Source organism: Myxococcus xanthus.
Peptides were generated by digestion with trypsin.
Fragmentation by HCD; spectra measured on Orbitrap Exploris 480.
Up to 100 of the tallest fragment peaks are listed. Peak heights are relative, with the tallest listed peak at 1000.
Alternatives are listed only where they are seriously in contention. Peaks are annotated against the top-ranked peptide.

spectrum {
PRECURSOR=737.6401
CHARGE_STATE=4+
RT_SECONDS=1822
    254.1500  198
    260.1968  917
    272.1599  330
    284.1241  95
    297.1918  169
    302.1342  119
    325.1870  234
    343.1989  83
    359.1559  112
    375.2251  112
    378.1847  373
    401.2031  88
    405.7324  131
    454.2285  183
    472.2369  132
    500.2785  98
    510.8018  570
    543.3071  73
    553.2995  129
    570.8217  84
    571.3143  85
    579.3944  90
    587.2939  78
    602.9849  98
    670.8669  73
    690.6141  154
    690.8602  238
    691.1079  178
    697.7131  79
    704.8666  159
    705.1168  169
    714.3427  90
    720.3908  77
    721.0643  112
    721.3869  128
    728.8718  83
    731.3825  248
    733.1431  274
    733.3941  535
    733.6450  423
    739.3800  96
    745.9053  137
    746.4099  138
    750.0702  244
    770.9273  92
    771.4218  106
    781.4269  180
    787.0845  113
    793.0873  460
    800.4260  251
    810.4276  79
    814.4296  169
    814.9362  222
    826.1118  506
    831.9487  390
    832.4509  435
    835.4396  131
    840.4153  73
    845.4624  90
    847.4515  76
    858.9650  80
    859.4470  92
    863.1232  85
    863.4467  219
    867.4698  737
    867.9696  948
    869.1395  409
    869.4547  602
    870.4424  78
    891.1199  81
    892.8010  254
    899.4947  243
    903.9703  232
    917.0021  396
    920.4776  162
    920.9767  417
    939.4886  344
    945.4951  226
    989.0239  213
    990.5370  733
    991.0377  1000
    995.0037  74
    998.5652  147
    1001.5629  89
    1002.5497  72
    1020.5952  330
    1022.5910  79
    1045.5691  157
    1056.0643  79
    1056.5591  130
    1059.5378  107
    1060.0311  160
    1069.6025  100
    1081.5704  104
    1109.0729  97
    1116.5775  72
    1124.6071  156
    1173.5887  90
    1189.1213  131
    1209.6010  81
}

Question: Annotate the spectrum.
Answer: 260.20 -> y2, 375.23 -> y3, 800.43 -> y7, 899.49 -> y8, 998.57 -> y9, 1069.60 -> y10, 570.82 -> y11^2+, 670.87 -> y13^2+, 720.39 -> y14^2+, 770.93 -> y15^2+, 835.44 -> y16^2+, 903.97 -> y17^2+, 602.98 -> y17^3+, 939.49 -> y18^2+, 989.02 -> y19^2+, 1045.57 -> y20^2+, 721.06 -> y21^3+, 1124.61 -> y22^2+, 750.07 -> y22^3+, 1189.12 -> y23^2+, 793.09 -> y23^3+, 826.11 -> y24^3+, 892.80 -> y26^3+, 945.50 -> y28^3+, 272.16 -> b3, 343.20 -> b4, 472.24 -> b5, 571.31 -> b6, 254.15 -> b3-18, 325.19 -> b4-18, 454.23 -> b5-18, 553.30 -> b6-18, 840.42 -> b9-18, 733.14 -> precursor-18^4+, 733.39 -> precursor-17^4+, 284.12 -> internal-TAE-18, 302.13 -> internal-TAE, 359.16 -> internal-GTAE, 401.20 -> internal-TAEV, 733.65 -> precursor-17^4+ isotope

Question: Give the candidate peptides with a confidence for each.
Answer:
1) LGTAEVESALVAHETVAEAAVVGRPDDLK: 0.99

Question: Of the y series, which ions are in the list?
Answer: y2, y3, y7, y8, y9, y10, y11, y13, y14, y15, y16, y17, y18, y19, y20, y21, y22, y23, y24, y26 and y28.